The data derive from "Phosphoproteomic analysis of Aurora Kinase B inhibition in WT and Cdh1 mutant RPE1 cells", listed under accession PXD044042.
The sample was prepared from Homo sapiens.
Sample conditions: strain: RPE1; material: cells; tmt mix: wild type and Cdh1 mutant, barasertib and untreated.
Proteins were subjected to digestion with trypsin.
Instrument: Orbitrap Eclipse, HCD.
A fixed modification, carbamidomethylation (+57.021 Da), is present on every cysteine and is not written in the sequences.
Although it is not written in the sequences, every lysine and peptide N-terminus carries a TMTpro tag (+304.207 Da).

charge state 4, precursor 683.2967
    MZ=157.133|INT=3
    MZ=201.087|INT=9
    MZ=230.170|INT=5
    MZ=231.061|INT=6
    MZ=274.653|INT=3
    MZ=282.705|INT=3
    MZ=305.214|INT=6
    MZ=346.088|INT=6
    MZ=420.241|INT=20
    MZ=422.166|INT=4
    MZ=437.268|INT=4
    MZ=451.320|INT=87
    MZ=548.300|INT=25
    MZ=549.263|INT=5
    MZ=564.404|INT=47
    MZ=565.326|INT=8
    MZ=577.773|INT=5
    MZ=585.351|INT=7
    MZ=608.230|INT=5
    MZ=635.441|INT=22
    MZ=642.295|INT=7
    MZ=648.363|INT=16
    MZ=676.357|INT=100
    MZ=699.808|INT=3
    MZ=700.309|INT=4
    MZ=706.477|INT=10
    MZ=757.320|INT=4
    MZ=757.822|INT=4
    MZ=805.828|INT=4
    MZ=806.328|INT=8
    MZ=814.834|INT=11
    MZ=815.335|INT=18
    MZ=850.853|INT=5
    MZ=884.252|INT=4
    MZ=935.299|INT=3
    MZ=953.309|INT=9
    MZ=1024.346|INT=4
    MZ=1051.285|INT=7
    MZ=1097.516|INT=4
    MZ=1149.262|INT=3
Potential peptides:
1. DQQPS[Phospho]GS[Phospho]EGEDDDAEAALK | 0.90
Monoisotopic mass: 2729.1603 Da | Explained intensity: 70% | Protein: THUMP domain-containing protein 1 (THUMPD1, Q9NXG2) | Residues: 82-100 | Taxon: Homo sapiens | Neutral mass: 2729.158 Da | Residues the ladder does not order: P4-E15
Peak assignments: {"AE internal": 201.09, "DD internal": 231.06, "y2++": 282.71, "cleaved tag": 305.21, "DDD internal": 346.09, "b1": 420.24, "y1": 451.32, "b2": 548.30, "y2": 564.40, "y3": 635.44, "a3": 648.36, "b3": 676.36, "y4": 706.48}